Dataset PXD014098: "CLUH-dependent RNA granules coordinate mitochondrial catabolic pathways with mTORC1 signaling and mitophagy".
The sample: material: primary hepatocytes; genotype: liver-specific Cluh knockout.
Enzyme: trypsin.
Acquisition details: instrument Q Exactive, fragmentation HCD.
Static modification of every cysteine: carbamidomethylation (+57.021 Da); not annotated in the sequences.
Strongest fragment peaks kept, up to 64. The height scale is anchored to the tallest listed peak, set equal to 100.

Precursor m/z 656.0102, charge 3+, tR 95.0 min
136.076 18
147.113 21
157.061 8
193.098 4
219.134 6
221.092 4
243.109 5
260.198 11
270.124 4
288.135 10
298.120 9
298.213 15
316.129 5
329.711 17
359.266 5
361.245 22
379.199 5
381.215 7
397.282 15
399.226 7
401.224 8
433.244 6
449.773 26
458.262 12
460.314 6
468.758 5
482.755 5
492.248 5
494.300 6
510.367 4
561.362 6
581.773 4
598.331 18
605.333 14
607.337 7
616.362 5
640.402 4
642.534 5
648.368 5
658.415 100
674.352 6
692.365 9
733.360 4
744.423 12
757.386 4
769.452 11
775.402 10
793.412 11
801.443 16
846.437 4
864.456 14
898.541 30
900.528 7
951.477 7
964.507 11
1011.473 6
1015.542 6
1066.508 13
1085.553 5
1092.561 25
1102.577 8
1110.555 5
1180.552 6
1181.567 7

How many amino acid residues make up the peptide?
A total of 18 residues.

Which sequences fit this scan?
{"KSQ[+0.9840]IFSTASDNQPTVTIK": "95%"}

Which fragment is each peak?
y1 = 147.11; int(NQ) = 243.11; y2 = 260.20; y6(2+) = 329.71; y3 = 361.25; int(PTVT) = 399.23; b4 = 458.26; y4 = 460.31; y5 = 561.36; b11-H2O(2+) = 581.77; b5 = 605.33; y6-H2O = 640.40; y6 = 658.42; b6-H2O = 674.35; b6 = 692.37; y7-NH3 = 769.45; b7-H2O = 775.40; b7 = 793.41; b8-H2O = 846.44; b8 = 864.46; b9 = 951.48; y9 = 1015.54; b10 = 1066.51; y10-NH3 = 1085.55; y10 = 1102.58; b11 = 1180.55

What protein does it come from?
Endoplasmic reticulum chaperone BiP (Hspa5, P20029), residues 448 to 465.